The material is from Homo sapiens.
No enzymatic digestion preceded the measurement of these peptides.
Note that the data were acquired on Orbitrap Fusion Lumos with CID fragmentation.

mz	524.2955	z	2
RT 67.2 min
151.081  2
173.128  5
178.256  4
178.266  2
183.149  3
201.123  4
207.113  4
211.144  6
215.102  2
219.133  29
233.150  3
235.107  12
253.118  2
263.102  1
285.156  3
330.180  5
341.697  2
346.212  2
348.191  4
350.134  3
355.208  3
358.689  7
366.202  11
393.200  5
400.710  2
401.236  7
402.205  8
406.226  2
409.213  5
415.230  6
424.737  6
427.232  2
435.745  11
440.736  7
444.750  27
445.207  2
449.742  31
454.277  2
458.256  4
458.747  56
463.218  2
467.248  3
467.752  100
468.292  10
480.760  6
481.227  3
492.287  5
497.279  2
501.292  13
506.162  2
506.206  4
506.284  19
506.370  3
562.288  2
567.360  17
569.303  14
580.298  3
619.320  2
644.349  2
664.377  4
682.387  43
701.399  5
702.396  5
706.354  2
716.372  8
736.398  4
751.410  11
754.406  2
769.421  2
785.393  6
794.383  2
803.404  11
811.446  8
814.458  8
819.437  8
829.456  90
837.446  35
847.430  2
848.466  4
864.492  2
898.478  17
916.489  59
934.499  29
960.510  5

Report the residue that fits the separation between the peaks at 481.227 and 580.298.
The two peaks differ by 99.071; this matches valine (V), residue mass 99.068.

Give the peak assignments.
| m/z | ion |
|---|---|
| 219.133 | y2+ +SL |
| 366.202 | y3+ +F |
| 481.227 | y4+ +D |
| 580.298 | y5+ +V |
| 736.398 | y6+ +R |
| 837.446 | y7+ +T |
| 934.499 | y8+ +P |
| 467.752 | y8++ |
| 211.144 | b2+ +LP |
| 468.292 | b4+ +TR |
| 567.360 | b5+ +V |
| 682.387 | b6+ +D |
| 341.697 | b6++ |
| 829.456 | b7+ +F |
| 415.230 | b7++ |
| 916.489 | b8+ +S |
| 458.747 | b8++ |
| 201.123 | y2-H2O+ |
| 348.191 | y3-H2O+ |
| 463.218 | y4-H2O+ |
| 562.288 | y5-H2O+ |
| 819.437 | y7-H2O+ |
| 664.377 | b6-H2O+ |
| 811.446 | b7-H2O+ |
| 406.226 | b7-H2O++ |
| 898.478 | b8-H2O+ |
| 449.742 | b8-H2O++ |
| 183.149 | a2+ |
| 207.113 | internal-FS-CO |
| 215.102 | internal-VD |
| 235.107 | internal-FS |
| 263.102 | internal-DF |
| 350.134 | internal-DFS |
| 355.208 | internal-PTR |
| 454.277 | internal-PTRV |
| 569.303 | internal-PTRVD |
| 716.372 | internal-PTRVDF |

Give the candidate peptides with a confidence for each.
LPTRVDFSL
Posterior probability: 99%